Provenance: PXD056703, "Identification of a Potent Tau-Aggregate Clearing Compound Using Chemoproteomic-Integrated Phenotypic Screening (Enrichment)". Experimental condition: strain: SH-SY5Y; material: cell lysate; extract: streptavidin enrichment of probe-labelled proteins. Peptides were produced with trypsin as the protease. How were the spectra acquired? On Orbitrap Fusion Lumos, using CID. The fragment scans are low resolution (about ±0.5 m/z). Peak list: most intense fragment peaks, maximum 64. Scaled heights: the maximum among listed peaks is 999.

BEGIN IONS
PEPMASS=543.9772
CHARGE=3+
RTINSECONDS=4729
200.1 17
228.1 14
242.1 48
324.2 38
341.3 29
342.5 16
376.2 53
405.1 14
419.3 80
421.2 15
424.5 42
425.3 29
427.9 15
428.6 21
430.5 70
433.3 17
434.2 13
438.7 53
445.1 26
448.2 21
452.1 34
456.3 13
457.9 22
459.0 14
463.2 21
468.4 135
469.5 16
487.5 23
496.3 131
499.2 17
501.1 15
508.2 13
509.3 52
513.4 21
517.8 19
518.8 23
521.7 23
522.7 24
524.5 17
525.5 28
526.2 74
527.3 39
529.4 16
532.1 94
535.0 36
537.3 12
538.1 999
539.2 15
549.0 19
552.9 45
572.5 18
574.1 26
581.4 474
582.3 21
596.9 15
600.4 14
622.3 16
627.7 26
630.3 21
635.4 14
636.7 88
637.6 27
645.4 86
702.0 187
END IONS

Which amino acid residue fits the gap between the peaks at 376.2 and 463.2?
The gap comes to 87.0. The residue that fits is serine (S), residue mass 87.0.

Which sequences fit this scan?
1) QVLQGLDYLHSK[TMT6plex] 99%

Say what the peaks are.
341.3 b(3)
376.2 y(1)
463.2 y(2)
468.4 y(10)(3+)
496.3 y(6)(2+)
526.2 b(5)
538.1 precursor-18(3+)
552.9 y(7)(2+)
581.4 y(8)(2+)
627.7 b(11)(2+)
636.7 y(9)-18(2+) or y(9)-17(2+)
645.4 y(9)(2+)
702.0 y(10)(2+)

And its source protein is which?
SRSF protein kinase 2 (SRPK2, P78362), residues 196 to 207.

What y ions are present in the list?
y1, y2, y6, y7, y8, y9 and y10.

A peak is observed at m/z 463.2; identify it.
Identity of m/z 463.2: y(2) - the last 2 residues (SK), charge 1+.

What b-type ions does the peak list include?
b3, b5 and b11.